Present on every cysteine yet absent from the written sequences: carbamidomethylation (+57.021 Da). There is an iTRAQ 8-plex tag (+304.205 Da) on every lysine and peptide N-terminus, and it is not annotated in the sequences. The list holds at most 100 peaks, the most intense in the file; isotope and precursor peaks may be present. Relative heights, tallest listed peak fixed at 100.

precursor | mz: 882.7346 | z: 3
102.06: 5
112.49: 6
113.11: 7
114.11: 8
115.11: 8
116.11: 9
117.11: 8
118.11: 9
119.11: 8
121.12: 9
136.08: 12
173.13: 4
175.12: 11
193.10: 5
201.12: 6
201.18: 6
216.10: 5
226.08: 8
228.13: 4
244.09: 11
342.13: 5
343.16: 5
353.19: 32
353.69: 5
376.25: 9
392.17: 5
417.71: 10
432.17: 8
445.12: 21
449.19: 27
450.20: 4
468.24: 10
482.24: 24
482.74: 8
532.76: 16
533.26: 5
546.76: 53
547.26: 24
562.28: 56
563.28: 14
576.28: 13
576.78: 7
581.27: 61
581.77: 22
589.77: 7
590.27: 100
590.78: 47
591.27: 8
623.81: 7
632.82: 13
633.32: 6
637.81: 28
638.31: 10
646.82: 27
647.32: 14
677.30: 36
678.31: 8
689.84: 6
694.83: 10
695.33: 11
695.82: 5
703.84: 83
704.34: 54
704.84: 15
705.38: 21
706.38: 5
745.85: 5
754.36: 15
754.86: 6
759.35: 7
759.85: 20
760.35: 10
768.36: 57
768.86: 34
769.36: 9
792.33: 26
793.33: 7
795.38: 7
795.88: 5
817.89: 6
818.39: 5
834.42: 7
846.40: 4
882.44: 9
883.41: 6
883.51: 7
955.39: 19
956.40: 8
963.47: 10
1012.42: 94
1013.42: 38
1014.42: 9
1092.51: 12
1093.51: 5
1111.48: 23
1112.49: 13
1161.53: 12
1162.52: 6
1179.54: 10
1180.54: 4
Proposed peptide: REDEEESLNEVGYDDIGGCR
Conf.: firm
Modified residues: only the fixed ones; Theoretical neutral mass: 2645.1818 Da; Mass error: +0.1 ppm; Bonds covered: 16 of 19; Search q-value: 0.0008; Protein match: Transitional endoplasmic reticulum ATPase (Vcp, P46462); Neutral mass: 2645.182 Da; Order taken from the database: R1-D3, G18-C19
Peak labels: 175.12 y1, 392.17 y3, 449.19 y4, 562.28 y5, 677.30 y6, 792.33 y7, 955.39 y8, 1012.42 y9, 1111.48 y10, 705.38 b3, 353.19 b3²⁺, 834.42 b4, 417.71 b4²⁺, 963.47 b5, 482.24 b5²⁺, 1092.51 b6, 546.76 b6²⁺, 1179.54 b7, 590.27 b7²⁺, 646.82 b8²⁺, 703.84 b9²⁺, 768.36 b10²⁺, 817.89 b11²⁺, 846.40 b12²⁺, 432.17 y4-NH3, 1161.53 b7-H2O, 1162.52 b7-NH3, 581.27 b7-H2O²⁺, 637.81 b8-H2O²⁺, 694.83 b9-H2O²⁺, 695.33 b9-NH3²⁺, 759.35 b10-H2O²⁺, 759.85 b10-NH3²⁺, 173.13 internal SL-CO, 201.12 internal SL, 216.10 internal NE-CO, 226.08 internal NE-H2O, 228.13 internal LN, 244.09 internal NE, 343.16 internal NEV, 102.06 imm E, 136.08 imm Y, 113.11 reporter ion, 114.11 reporter ion, 115.11 reporter ion, 116.11 reporter ion, 117.11 reporter ion, 118.11 reporter ion, 119.11 reporter ion, 121.12 reporter ion, 353.69 b3²⁺ iso1, 450.20 y4 iso1, 482.74 b5²⁺ iso1, 547.26 b6²⁺ iso1, 563.28 y5 iso1, 581.77 b7-H2O²⁺ iso1, 590.78 b7²⁺ iso1, 591.27 b7²⁺ iso2, 638.31 b8-H2O²⁺ iso1, 647.32 b8²⁺ iso1, 678.31 y6 iso1, 695.82 b9-NH3²⁺ iso1, 704.34 b9²⁺ iso1, 704.84 b9²⁺ iso2, 706.38 b3 iso1, 760.35 b10-NH3²⁺ iso1, 768.86 b10²⁺ iso1, 769.36 b10²⁺ iso2, 793.33 y7 iso1, 818.39 b11²⁺ iso1, 956.40 y8 iso1, 1013.42 y9 iso1, 1014.42 y9 iso2, 1093.51 b6 iso1, 1112.49 y10 iso1, 1180.54 b7 iso1

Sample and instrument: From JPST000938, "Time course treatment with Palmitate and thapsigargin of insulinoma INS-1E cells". The sample analysed here came from Rattus rattus. Sample conditions: material: INS-1E insulinoma cells; strain: INS-1E. The enzyme used for digestion was trypsin. Note that the data were acquired on LTQ Orbitrap Velos with HCD fragmentation.